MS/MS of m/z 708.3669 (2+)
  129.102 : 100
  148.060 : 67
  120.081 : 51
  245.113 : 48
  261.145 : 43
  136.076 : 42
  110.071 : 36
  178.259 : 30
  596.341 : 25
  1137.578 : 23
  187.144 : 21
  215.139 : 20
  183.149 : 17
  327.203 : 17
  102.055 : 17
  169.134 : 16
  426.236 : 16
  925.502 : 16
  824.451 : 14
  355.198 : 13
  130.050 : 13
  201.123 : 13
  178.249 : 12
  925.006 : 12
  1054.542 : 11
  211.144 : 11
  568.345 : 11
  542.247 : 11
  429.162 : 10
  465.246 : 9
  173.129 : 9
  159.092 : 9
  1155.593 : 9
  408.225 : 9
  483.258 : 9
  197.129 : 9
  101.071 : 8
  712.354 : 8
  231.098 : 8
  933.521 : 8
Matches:
1. TGPVAGILDTETLE [high, 99%]
Molecular formula: C61H102N14O24 | Theoretical neutral mass: 1414.7191 Da | Mass error: +0.1 ppm | Backbone bonds with an ion: 9 of 13 | From protein: Plectin (PLEC, Q15149) | Protein positions: 4414-4427 | Species: Homo sapiens | Precursor neutral mass: 1414.719 Da | Order not fixed by the main ion series: T1-V4, L8-D9
Peaks accounted for: {"148.06": "y(1)", "261.15": "y(2)", "355.20": "b(4)", "426.24": "b(5)", "483.26": "b(6)", "596.34": "b(7)", "824.45": "b(9)", "925.50": "b(10)", "1054.54": "b(11)", "1155.59": "b(12)", "130.05": "y(1)-H2O", "408.23": "b(5)-H2O", "465.25": "b(6)-H2O", "1137.58": "b(12)-H2O", "327.20": "a(4)", "568.35": "a(7)", "102.06": "immonium E"}

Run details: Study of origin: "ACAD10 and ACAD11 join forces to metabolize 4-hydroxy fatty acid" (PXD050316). Source species: Homo sapiens. Sample conditions: material: cell lysate affinity pull-down; extract: anti-HA pull-down. The sample was digested using Glu-C. Mass spectrometer: Orbitrap Fusion Lumos. Fragmentation method: HCD.